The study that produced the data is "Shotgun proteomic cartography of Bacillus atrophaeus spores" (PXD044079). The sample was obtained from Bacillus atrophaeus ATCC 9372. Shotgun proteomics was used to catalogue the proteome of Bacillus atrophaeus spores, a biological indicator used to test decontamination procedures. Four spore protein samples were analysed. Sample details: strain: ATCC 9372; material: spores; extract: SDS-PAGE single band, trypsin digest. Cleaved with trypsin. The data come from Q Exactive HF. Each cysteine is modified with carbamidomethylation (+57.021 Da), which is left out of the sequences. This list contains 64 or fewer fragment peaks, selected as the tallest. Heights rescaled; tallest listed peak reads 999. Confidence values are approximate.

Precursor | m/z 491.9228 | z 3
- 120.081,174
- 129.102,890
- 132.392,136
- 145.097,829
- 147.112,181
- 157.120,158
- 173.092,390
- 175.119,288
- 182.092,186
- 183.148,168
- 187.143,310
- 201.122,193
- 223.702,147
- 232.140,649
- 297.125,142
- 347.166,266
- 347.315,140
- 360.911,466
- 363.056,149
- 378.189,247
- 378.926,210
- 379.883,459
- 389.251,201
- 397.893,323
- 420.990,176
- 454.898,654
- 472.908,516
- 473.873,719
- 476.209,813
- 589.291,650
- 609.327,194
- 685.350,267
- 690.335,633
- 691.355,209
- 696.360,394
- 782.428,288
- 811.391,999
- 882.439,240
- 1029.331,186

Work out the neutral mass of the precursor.
Subtract 1.00728 from the m/z and multiply the result by 3: 1472.747 Da.

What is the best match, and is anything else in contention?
{"IKQGEEVTLEDGR": 0.99}

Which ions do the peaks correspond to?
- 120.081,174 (unassigned)
- 129.102,890 (unassigned)
- 132.392,136 (unassigned)
- 145.097,829 (unassigned)
- 147.112,181 (unassigned)
- 157.120,158 (unassigned)
- 173.092,390 (unassigned)
- 175.119,288 (y1)
- 182.092,186 (unassigned)
- 183.148,168 (unassigned)
- 187.143,310 (unassigned)
- 201.122,193 (unassigned)
- 223.702,147 (unassigned)
- 232.140,649 (y2)
- 297.125,142 (unassigned)
- 347.166,266 (y3)
- 347.315,140 (unassigned)
- 360.911,466 (unassigned)
- 363.056,149 (unassigned)
- 378.189,247 (unassigned)
- 378.926,210 (unassigned)
- 379.883,459 (unassigned)
- 389.251,201 (unassigned)
- 397.893,323 (unassigned)
- 420.990,176 (unassigned)
- 454.898,654 (unassigned)
- 472.908,516 (unassigned)
- 473.873,719 (unassigned)
- 476.209,813 (y4)
- 589.291,650 (y5)
- 609.327,194 (unassigned)
- 685.350,267 (b6)
- 690.335,633 (y6)
- 691.355,209 (unassigned)
- 696.360,394 (unassigned)
- 782.428,288 (unassigned)
- 811.391,999 (unassigned)
- 882.439,240 (unassigned)
- 1029.331,186 (unassigned)